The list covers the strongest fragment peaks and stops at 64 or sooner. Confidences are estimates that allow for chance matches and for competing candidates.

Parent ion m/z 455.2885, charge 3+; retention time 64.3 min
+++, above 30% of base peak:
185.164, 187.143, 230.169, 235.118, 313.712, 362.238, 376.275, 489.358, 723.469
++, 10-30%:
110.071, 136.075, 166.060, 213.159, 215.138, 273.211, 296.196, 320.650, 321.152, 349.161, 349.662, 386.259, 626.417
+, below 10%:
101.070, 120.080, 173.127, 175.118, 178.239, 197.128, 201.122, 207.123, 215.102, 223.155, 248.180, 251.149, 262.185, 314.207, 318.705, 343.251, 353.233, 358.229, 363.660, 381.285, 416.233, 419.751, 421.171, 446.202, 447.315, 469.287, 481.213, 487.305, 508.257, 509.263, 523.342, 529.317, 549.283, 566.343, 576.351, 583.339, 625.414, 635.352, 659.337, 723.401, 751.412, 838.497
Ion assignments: 110.071 is immonium H, 173.127 is VT-CO internal, 185.164 is a2, 187.143 is TI-CO internal, 197.128 is TI-H2O internal, 201.122 is VT internal, 207.123 is PH-CO internal, 213.159 is b2, 215.102 is VD internal, 215.138 is TI internal, 223.155 is HI-CO internal, 230.169 is intact tag, 235.118 is PH internal, 251.149 is HI internal, 296.196 is b3-H2O, 313.712 is y3²⁺, 314.207 is b3, 362.238 is y4²⁺, 376.275 is y1, 419.751 is y5²⁺, 469.287 is y6²⁺, 489.358 is y2, 576.351 is y8²⁺, 626.417 is y3, 723.469 is y4, 838.497 is y5
First choice: LVTIVDPHIK(+229.16) (99%)
Modified residues: a TMT 6/10/11-plex tag on K10; Monoisotopic mass: 1362.8438 Da; Bonds covered: 8 of 9; From protein: Glucosidase II alpha subunit (GANAB, A0ABI8ARR4); Species: Felis catus; Stretches of unproven order: L1-V2

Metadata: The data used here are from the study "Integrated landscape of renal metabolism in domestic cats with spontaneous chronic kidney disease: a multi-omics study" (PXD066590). The sample comes from Felis catus. Recorded for this sample: material: kidney cortex. The proteins underwent trypsin digestion. Acquired on Orbitrap Fusion Lumos.